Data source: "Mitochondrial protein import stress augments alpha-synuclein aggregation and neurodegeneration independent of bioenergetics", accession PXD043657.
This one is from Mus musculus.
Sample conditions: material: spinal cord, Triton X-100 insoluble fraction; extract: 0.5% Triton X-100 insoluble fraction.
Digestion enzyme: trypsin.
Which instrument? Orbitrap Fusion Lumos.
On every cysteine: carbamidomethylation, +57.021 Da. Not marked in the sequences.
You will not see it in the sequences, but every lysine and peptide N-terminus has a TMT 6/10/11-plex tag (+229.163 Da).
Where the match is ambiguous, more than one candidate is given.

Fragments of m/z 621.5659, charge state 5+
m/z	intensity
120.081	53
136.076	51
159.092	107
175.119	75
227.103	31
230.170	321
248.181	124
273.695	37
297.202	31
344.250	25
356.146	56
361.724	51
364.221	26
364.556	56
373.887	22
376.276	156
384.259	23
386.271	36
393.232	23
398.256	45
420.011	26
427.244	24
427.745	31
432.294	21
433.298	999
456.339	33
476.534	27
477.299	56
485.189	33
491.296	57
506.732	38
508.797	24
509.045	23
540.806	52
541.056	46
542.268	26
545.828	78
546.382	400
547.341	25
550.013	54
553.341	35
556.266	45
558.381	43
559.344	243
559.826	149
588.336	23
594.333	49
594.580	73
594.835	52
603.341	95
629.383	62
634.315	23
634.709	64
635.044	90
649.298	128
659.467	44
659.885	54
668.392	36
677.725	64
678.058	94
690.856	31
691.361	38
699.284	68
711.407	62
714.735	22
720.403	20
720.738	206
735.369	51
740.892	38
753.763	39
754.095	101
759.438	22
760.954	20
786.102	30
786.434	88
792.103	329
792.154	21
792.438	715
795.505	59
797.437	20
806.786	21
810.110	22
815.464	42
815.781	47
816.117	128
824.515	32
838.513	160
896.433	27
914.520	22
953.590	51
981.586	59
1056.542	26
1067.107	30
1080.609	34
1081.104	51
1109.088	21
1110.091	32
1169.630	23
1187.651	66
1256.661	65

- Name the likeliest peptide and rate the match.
  RPIAQWHSLKPEEEVDALLGK, near certain

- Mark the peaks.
  immonium W 159.09, internal PE 227.10, intact tag 230.17, y3^2+ 273.70, internal PEE 356.15, y1 376.28, b1 386.27, b5^2+ 398.26, y2 433.30, internal PEEE 485.19, b6^2+ 491.30, y3 546.38, internal SLK 558.38, b10^3+ 559.34, b7^2+ 559.83, b8-H2O^2+ 594.33, b8-NH3^2+ 594.84, b8^2+ 603.34, b12^3+ 634.71, b12^3+ isotope 635.04, y4 659.47, b9^2+ 659.89, b13^3+ 677.73, b13^3+ isotope 678.06, internal PEEEVD 699.28, b14^3+ 720.74, b15^3+ 753.76, b15^3+ isotope 754.10, b16^3+ 792.10, b16^3+ isotope 792.44, b5 795.51, b17^3+ 815.78, b17^3+ isotope 816.12, b10^2+ 838.51, a6 953.59, b6 981.59, b14^2+ 1080.61, b14^2+ isotope 1081.10, b16^2+ 1187.65

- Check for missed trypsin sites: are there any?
  There are none.

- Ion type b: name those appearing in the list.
  b1, b5, b6, b7, b8, b9, b10, b12, b13, b14, b15, b16 and b17.

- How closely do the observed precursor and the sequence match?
  Expected m/z 621.5632; deviation +4.3 ppm.